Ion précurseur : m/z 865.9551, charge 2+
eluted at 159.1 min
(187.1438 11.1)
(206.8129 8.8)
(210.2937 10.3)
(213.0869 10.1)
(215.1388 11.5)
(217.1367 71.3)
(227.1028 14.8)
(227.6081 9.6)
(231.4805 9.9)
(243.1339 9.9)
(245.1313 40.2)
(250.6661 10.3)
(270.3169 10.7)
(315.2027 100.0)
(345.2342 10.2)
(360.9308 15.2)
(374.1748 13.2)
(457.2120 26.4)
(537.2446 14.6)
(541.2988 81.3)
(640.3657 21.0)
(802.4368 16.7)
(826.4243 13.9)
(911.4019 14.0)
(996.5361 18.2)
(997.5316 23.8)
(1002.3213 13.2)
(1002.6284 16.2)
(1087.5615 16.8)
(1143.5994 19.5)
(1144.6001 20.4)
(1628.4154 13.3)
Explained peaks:
315.2027	y3 +PAK
541.2988	y5 +PE
640.3657	y6 +V
826.4243	y8 +AD
996.5361	y10 +GI
1143.5994	y11 +F
245.1313	b2 +MI
374.1748	b3 +E
457.2120	b4-H2O
217.1367	a2
187.1438	internal-TL-CO
215.1388	internal-TL
227.1028	internal-PE
243.1339	internal-IE
1144.6001	y11+i
Proposed sequence: MIETLFGIADVPEPAK - very strong, 99%
Modified residues: none
Formula: C79H127N17O24S
Precursor error: -0.2 ppm
Intensity explained: 68%
From protein: DUF4292 domain-containing protein (CT1212, Q8KD43)
Taxon: Chlorobaculum tepidum
Observed mass: 1729.896 Da
Stretches of unproven order: M1-I2, T4-L5, G7-I8, A9-D10, P12-E13, P14-K16

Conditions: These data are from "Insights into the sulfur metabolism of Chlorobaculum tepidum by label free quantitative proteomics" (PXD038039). The sample derives from Chlorobaculum tepidum TLS. Conditions of this sample: material: whole cell lysate; time: 40 hours post incubation. Proteolysis was carried out with trypsin. For these spectra the fragmentation method was HCD.